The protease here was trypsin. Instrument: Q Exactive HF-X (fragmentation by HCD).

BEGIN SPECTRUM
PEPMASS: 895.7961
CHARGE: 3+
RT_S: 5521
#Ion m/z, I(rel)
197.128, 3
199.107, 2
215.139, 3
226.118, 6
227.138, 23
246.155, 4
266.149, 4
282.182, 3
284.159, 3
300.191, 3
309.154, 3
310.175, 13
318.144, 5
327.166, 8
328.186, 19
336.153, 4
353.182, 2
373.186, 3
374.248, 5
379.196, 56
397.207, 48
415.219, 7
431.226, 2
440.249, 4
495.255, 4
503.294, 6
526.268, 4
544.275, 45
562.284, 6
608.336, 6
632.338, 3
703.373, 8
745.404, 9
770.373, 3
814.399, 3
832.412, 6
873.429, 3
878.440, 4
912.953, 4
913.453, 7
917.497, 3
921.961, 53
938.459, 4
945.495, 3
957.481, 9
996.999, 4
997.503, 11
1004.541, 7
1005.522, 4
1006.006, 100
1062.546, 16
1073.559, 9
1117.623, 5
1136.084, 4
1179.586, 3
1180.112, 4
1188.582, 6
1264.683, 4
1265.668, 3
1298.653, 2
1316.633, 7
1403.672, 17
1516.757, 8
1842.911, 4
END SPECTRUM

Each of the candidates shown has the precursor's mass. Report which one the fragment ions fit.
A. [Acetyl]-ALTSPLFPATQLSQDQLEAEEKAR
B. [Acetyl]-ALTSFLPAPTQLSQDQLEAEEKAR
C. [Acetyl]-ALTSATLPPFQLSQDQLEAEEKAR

Option B.

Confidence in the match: 0.99
Fragment annotation:
- y18(2+), 1006.006
- y16(2+), 921.961
- b4-18, 397.207
- b5-18, 544.275
- b2, 227.138
- b3, 328.186
- y12, 1403.672
- y19(2+), 1062.546
- b3-18, 310.175
- y18-17(2+), 997.503
- y9, 1073.559
- y17(2+), 957.481
- internal PTQ, 327.166
- y13, 1516.757
- y6, 703.373
- b4, 415.219
- y16-17(2+), 913.453
- y11, 1316.633
- y10, 1188.582
- internal PAPTQL, 608.336
- b5, 562.284
- y4, 503.294
- y7, 832.412
- y3, 374.248
- internal TSF-18, 318.144
- internal PTQL, 440.249
- internal TSF, 336.153
- b12-18, 1264.683
- y18-18(2+), 996.999
- internal PAPTQ, 495.255
- y20(2+), 1136.084
- y16-18(2+), 912.953
- internal PAP, 266.149
- y2, 246.155
- y16, 1842.911
- y5, 632.338
- y21(2+), 1179.586
- y8, 945.495
- y7-18, 814.399
- b12-17, 1265.668
- a3, 300.191
- y15(2+), 873.429
- internal PTQ-18, 309.154
- internal LT, 215.139
- internal LPA, 282.182
- internal LT-18, 197.128
- internal PT, 199.107